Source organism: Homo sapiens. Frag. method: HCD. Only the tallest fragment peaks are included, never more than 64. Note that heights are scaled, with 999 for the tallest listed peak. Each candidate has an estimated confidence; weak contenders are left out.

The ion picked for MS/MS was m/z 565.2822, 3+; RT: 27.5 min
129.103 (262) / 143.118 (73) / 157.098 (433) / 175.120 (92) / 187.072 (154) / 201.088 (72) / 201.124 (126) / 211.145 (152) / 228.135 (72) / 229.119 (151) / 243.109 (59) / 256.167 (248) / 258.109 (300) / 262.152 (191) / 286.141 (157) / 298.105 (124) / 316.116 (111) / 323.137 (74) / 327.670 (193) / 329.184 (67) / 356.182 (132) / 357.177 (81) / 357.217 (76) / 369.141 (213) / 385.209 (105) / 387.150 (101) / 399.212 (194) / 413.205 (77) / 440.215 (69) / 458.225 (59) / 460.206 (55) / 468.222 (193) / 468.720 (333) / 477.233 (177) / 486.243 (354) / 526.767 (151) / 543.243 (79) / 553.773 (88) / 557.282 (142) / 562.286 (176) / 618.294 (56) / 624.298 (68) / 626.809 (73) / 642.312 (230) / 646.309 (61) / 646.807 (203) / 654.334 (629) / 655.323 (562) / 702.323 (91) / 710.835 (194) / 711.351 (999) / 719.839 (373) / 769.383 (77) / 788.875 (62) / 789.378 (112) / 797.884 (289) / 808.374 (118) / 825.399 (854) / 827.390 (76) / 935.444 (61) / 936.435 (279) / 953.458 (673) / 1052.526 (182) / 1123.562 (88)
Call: VGVEGEAVQNGPASHSR
Confidence: very high
Alternative assignments: n/a
PTMs: none | Chemical formula: C69H112N24O26 | Precursor mass error: +4.0 ppm | Species: Homo sapiens | Measured neutral mass: 1692.825 Da | Order taken from the database: none
Fragment annotation: a(2)+ = 129.103; b(2)+ = 157.098; y(1)+ = 175.120; internal EG = 187.072; internal EA = 201.088; internal VE-CO = 201.124; internal VQ = 228.135; internal VE = 229.119; internal QN = 243.109; b(3)+ = 256.167; internal GEA = 258.109; y(2)+ = 262.152; internal GVE = 286.141; internal EGE-H2O = 298.105; internal EGE = 316.116; y(6)++ = 327.670; y(7)++ = 356.182; internal GEAV = 357.177; a(4)+ = 357.217; b(4)+ = 385.209; internal EGEA = 387.150; y(3)+ = 399.212; y(8)++ = 413.205; y(9)-NH3++ = 468.720; y(9)++ = 477.233; y(4)+ = 486.243; y(10)++ = 526.767; y(11)-NH3++ = 553.773; y(5)+ = 557.282; y(11)++ = 562.286; y(12)-NH3++ = 618.294; b(7)-H2O+ = 624.298; y(12)++ = 626.809; b(7)+ = 642.312; y(13)-H2O++ = 646.309; y(13)-NH3++ = 646.807; y(6)+ = 654.334; y(13)++ = 655.323; y(14)-H2O++ = 710.835; y(7)+ = 711.351; y(14)++ = 719.839; y(16)-H2O++ = 788.875; y(16)-NH3++ = 789.378; y(16)++ = 797.884; y(8)-NH3+ = 808.374; y(8)+ = 825.399; y(9)-H2O+ = 935.444; y(9)-NH3+ = 936.435; y(9)+ = 953.458; y(10)+ = 1052.526; y(11)+ = 1123.562